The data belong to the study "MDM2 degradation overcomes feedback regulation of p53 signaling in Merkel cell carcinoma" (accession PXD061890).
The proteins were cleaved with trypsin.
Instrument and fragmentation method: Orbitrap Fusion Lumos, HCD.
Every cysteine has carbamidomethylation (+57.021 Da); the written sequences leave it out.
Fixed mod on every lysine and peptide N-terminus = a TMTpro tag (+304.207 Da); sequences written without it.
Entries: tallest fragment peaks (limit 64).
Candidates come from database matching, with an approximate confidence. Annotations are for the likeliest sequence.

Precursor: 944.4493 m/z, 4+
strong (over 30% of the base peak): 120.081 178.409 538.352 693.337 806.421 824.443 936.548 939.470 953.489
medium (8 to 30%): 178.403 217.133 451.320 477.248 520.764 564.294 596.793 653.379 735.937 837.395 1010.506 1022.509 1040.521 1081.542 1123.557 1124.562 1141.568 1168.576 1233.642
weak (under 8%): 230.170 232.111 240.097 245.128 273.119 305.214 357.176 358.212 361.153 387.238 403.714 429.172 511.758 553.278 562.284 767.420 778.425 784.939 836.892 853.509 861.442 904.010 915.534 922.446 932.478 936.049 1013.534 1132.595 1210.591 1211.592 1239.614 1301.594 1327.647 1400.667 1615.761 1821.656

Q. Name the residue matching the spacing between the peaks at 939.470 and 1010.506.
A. The gap equals 71.036 and corresponds to alanine (A), which has a residue mass of 71.037.

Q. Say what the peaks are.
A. Imm-F (120.08), internal-PF-CO (217.13), internal-PF (245.13), internal-TNG (273.12), whole tag (305.21), internal-PFI (358.21), internal-TCV (361.15), y1 (451.32), y2 (538.35), b3 (564.29), y3 (653.38), b4 (693.34), y4 (767.42), a5 (778.43), b5 (806.42), y5 (824.44), y6-NH3 (922.45), y6 (939.47), b6 (953.49), y7 (1010.51), b7-H2O (1022.51), b7 (1040.52), y8 (1081.54), b8-H2O (1123.56), b8-H2O+i (1124.56), b8 (1141.57), y9 (1168.58), y10 (1239.61), b9 (1301.59), b10 (1400.67), b12 (1615.76)

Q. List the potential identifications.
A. GSDELFSTCVTNGPFIMSSNSASAAN[Deamidated]GNDSK - 99%

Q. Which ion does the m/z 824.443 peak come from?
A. m/z 824.443 is assigned as y5, that is, the last 5 residues (GNDSK), charge 1+.

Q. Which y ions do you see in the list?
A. y1, y2, y3, y4, y5, y6, y7, y8, y9 and y10.